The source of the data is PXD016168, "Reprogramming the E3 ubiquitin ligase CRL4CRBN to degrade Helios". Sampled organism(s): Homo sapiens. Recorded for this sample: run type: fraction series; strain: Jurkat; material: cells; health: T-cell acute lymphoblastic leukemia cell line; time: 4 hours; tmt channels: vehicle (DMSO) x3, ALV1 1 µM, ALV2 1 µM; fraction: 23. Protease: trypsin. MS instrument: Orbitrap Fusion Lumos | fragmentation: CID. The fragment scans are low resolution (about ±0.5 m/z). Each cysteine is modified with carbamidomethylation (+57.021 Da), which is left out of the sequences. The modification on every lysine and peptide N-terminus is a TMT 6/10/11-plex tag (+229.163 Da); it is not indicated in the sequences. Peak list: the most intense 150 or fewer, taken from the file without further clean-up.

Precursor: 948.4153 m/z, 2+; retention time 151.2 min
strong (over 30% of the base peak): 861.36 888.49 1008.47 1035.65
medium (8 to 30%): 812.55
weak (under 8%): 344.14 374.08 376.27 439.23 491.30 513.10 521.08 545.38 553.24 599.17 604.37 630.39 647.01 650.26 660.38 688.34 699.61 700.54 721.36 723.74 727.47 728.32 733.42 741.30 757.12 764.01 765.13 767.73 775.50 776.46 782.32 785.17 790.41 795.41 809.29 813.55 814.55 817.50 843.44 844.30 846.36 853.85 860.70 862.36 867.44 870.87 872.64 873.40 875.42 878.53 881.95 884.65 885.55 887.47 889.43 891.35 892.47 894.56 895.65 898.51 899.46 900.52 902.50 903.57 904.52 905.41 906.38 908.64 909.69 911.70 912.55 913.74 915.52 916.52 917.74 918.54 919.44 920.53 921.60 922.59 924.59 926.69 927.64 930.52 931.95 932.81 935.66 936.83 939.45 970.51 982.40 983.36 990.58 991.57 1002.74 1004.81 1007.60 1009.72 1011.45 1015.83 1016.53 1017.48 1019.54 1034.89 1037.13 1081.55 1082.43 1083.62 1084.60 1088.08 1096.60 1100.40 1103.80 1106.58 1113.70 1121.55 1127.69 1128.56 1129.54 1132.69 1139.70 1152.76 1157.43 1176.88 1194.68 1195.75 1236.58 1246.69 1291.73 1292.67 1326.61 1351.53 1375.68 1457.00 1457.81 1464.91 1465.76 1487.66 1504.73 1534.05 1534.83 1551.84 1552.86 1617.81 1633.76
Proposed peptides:
1. DSLDDLFPNEEEED (0.99)
Formula: C77[13C]4H119N16[15N]O35; Matched intensity: 63%; Cleavages seen: 7 of 13; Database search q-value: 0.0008; Species: Homo sapiens; Specificity: one end was not made by the enzyme
Ion assignments: 861.36 [y7]; 862.36 [y7 13C]; 888.49 [b6]; 889.43 [b6 13C]; 1008.47 [y8]; 1035.65 [b7]; 1121.55 [y9]; 1351.53 [y11]; 1375.68 [b10]; 1504.73 [b11]; 1633.76 [b12]